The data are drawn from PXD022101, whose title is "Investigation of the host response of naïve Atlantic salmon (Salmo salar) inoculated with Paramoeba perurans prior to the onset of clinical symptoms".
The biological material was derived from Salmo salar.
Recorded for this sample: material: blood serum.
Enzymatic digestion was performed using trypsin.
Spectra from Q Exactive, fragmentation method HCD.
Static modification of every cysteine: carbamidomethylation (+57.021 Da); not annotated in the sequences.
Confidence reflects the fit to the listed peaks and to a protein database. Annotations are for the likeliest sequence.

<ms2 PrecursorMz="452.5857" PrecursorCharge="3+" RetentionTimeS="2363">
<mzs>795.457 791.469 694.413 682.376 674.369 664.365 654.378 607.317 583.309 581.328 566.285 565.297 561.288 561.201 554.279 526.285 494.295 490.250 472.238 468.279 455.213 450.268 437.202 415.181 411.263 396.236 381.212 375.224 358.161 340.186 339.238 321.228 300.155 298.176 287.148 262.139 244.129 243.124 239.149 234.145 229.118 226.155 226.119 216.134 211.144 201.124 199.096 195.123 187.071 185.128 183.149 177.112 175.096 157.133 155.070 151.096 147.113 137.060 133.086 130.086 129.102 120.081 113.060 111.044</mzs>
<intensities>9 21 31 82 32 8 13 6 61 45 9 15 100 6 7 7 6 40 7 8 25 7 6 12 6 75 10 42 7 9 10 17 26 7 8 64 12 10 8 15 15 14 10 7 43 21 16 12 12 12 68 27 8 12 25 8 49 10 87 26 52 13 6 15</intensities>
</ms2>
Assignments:
* 147.113 = y1 +K
* 262.139 = y2 +D
* 375.224 = y3 +L
* 490.250 = y4 +D
* 561.288 = y5 +A
* 674.369 = y6 +L
* 226.155 = b2 +KP
* 339.238 = b3 +L
* 468.279 = b4 +E
* 583.309 = b5 +D
* 682.376 = b6 +V
* 795.457 = b7 +L
* 129.102 = y1-H2O
* 130.086 = y1-NH3
* 244.129 = y2-H2O
* 472.238 = y4-H2O
* 321.228 = b3-H2O
* 450.268 = b4-H2O
* 565.297 = b5-H2O
* 566.285 = b5-NH3
* 664.365 = b6-H2O
* 654.378 = a6
* 157.133 = LA-CO internal
* 183.149 = PL-CO internal
* 185.128 = LA internal
* 187.071 = AD internal
* 201.124 = DL-CO internal
* 211.144 = PL internal
* 229.118 = DL internal
* 300.155 = LAD internal
* 340.186 = PLE internal
* 358.161 = LED internal
* 415.181 = ADLD internal
* 455.213 = PLED internal
* 554.279 = PLEDV internal
Putative IDs: {"KPLEDVLADLDK": "99%"}
Elemental formula: C60H102N14O21
Precursor error: +0.6 ppm
Matched intensity: 65%
Cleavages seen: 10 of 11
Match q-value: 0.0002
Source protein: C3/C5 convertase (LOC106563698, A0A1S3L2E5)
Location: 325-336
Neutral mass: 1354.735 Da
Order taken from the database: K1-P2